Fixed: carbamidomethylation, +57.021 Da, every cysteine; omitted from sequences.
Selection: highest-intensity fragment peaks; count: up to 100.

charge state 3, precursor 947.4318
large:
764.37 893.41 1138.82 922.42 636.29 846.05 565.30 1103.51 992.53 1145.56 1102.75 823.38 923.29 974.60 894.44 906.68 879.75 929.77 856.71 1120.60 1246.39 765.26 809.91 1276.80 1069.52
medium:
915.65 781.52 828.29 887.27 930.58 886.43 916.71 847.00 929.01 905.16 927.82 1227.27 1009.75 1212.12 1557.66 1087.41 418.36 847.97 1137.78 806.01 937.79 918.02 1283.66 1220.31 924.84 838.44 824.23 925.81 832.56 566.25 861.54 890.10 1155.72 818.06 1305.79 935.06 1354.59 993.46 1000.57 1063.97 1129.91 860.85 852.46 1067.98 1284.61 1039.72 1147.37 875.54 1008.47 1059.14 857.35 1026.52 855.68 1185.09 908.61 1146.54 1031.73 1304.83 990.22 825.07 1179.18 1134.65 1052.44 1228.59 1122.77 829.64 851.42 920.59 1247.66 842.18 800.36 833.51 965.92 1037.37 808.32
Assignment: SDFPDNFVFGTATSAYQVEGAAFEGGR
Chance of being right: 99%
Lower-ranked matches: n/a
Mods: none | Molecular formula: C127H178N32O43 | Calculated mass: 2839.2726 Da | Share of listed intensity explained: 41% | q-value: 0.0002 | Precursor neutral mass: 2839.274 Da | Order not fixed by the main ion series: S1-F3, P4-F7, G10-S14, G20-A21, G25-R27
Fragment ions: 418.36 = y4 | 565.30 = y5 | 566.25 = y5 M+1 | 636.29 = y6 | 764.37 = y8 | 765.26 = y8 M+1 | 823.38 = b7 | 824.23 = b7 M+1 | 860.85 = b16++ | 886.43 = y18++ | 893.41 = y9 | 894.44 = y9 M+1 | 922.42 = b8 | 923.29 = b8 M+1 | 924.84 = b17++ | 974.60 = b18++ | 992.53 = y10 | 993.46 = y10 M+1 | 1009.75 = y20++ | 1052.44 = b9-NH3 | 1069.52 = b9 | 1120.60 = y11 | 1138.82 = b22++ | 1212.12 = b23++ | 1246.39 = y24++ | 1276.80 = b24++ | 1283.66 = y12 | 1284.61 = y12 M+1 | 1354.59 = y13 | 1557.66 = b15

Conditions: Sampled organism(s): Ceratopteris richardii. Conditions of this sample: run type: fraction series; material: frond extract; extract: native extract, size exclusion chromatography. The protease here was trypsin. The mass spectrometer used for acquisition was Orbitrap Fusion. Fragments were measured at unit resolution, so match them within 0.5 m/z.